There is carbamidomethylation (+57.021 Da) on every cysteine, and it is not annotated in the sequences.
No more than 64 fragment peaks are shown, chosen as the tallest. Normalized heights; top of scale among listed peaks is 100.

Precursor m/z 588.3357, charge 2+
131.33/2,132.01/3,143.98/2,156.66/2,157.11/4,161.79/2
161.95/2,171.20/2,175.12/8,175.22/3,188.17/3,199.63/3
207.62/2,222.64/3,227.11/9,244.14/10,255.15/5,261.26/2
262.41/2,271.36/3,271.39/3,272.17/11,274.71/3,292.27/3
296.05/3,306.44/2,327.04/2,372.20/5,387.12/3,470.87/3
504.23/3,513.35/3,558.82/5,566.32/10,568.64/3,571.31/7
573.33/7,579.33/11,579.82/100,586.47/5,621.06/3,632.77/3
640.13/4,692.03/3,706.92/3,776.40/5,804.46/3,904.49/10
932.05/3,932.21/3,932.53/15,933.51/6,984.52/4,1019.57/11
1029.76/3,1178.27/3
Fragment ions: 175.12 y1 | 272.17 y2 | 513.35 y4 | 804.46 y6 | 932.53 y7 | 244.14 b2 | 372.20 b3 | 776.40 b6 | 904.49 b7 | 157.11 y1-H2O | 255.15 y2-NH3 | 227.11 b2-NH3 | 984.52 b8-NH3 | 579.33 p-H2O++ | 579.82 p-NH3++
First choice: SRQQYLKPR
Probability correct: 99%
Runners-up: -
Modifications: none
Elemental formula: C51H86N18O14
Mass error: -0.2 ppm
Organism: Schizosaccharomyces pombe
Measured neutral mass: 1174.657 Da
Residues whose order the peaks leave open: S1-R2, Q4-Y5

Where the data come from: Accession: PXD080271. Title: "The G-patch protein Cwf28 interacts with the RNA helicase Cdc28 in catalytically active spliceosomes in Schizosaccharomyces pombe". Biological source: Schizosaccharomyces pombe. enzyme=trypsin. The instrument was LTQ Orbitrap Elite, and the fragmentation method was HCD.